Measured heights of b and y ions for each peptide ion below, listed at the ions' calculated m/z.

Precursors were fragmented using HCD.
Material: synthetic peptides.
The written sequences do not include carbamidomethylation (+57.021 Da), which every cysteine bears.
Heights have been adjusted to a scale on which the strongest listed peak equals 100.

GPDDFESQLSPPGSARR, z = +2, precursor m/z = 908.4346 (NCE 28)
716.371 = 100 y13++; 773.884 = 67 y14++; 578.315 = 21 y11++;
831.398 = 21 y15++; 740.416 = 12 y7+; 175.119 = 8 y1+;
1076.453 = 7 b10+; 827.448 = 5 y8+; 1155.623 = 3 y11+;
385.135 = 2 b4+; 532.204 = 2 b5+; 642.836 = 2 y12++;
661.246 = 2 b6+; 940.532 = 2 y9+; 989.421 = 2 b9+

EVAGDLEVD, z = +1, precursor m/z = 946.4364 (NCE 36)
229.118 = 100 b2+; 357.177 = 31 b4+; 472.204 = 29 b5+;
233.113 = 13 y2+; 585.288 = 13 b6+; 134.045 = 11 y1+;
300.155 = 11 b3+; 714.330 = 4 b7+

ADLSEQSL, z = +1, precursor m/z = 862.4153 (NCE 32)
300.155 = 100 b3+; 387.187 = 82 b4+; 132.102 = 68 y1+;
347.193 = 67 y3+; 516.230 = 56 b5+; 219.134 = 47 y2+;
644.289 = 36 b6+; 187.071 = 29 b2+; 731.321 = 29 b7+;
563.267 = 11 y5+; 476.235 = 10 y4+

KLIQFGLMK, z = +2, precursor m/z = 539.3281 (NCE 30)
836.470 = 100 y7+; 949.554 = 67 y8+; 723.386 = 32 y6+;
147.113 = 29 y1+; 595.327 = 29 y5+; 278.153 = 20 y2+;
800.503 = 19 b7+; 448.259 = 15 y4+; 931.543 = 15 b8+;
242.186 = 11 b2+; 355.270 = 8 b3+; 687.419 = 8 b6+;
391.237 = 3 y3+; 344.213 = 1 b6++; 418.739 = 1 y7++

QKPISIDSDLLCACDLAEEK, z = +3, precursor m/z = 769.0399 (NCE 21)
1095.445 = 100 y9+; 935.414 = 66 y8+; 864.377 = 46 y7+;
548.226 = 43 y9++; 605.838 = 38 b11++; 604.768 = 31 y10++;
549.295 = 30 b10++; 984.500 = 23 b9+; 405.198 = 20 y3+;
1208.529 = 20 y10+; 492.753 = 18 b9++; 1210.668 = 18 b11+;
476.235 = 17 y4+; 704.346 = 17 y6+; 1024.979 = 17 y18++;
147.113 = 16 y1+; 721.371 = 14 b13++; 276.155 = 13 y2+;
685.853 = 13 b12++; 1015.482 = 11 b18++; 950.961 = 10 b17++;
858.900 = 9 b15++; 1080.003 = 8 b19++; 589.319 = 7 y5+;
915.442 = 7 b16++; 432.692 = 5 y7++; 468.211 = 5 y8++;
667.414 = 5 b6+; 782.441 = 5 b7+

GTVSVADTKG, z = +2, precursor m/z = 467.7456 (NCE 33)
677.346 = 100 y7+; 491.246 = 60 y5+; 305.182 = 53 y3+;
590.314 = 33 y6+; 204.134 = 30 y2+; 159.076 = 24 b2+;
776.415 = 22 y8+; 420.209 = 21 y4+; 345.177 = 12 b4+;
258.145 = 10 b3+

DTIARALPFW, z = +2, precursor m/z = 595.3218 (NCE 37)
741.425 = 100 b7+; 628.341 = 48 b6+; 205.097 = 45 y1+;
985.547 = 42 b9+; 352.166 = 28 y2+; 557.304 = 27 b5+;
860.478 = 24 y7+; 449.218 = 23 y3+; 973.562 = 18 y8+;
217.082 = 11 b2+; 789.441 = 6 y6+; 314.674 = 4 b6++;
330.166 = 4 b3+; 838.478 = 4 b8+; 401.203 = 3 b4+;
419.743 = 2 b8++; 279.156 = 1 b5++; 371.216 = 1 b7++

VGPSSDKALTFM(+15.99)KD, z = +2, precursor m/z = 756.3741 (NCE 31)
706.840 = 100 y13++; 678.329 = 85 y12++; 262.140 = 84 y2+;
657.291 = 31 y5+; 855.457 = 31 b9+; 409.175 = 30 y3+;
556.244 = 24 y4+; 956.505 = 18 b10+; 969.507 = 18 y8+;
1103.573 = 18 b11+; 841.412 = 16 y7+; 770.375 = 15 y6+;
1250.609 = 15 b12+; 671.336 = 13 b7+; 742.373 = 13 b8+;
157.097 = 10 b2+; 1258.598 = 10 y11+; 586.287 = 7 y10++;
629.803 = 7 y11++; 689.855 = 7 b13++; 1171.566 = 7 y10+;
552.290 = 6 b11++; 1084.534 = 6 y9+; 254.150 = 4 b3+;
341.182 = 4 b4+

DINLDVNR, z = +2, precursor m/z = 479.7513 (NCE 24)
730.384 = 100 y6+; 503.257 = 46 y4+; 616.341 = 28 y5+;
229.118 = 24 b2+; 343.161 = 24 b3+; 388.230 = 13 y3+;
365.696 = 6 y6++; 289.162 = 5 y2+; 456.245 = 3 b4+;
175.119 = 2 y1+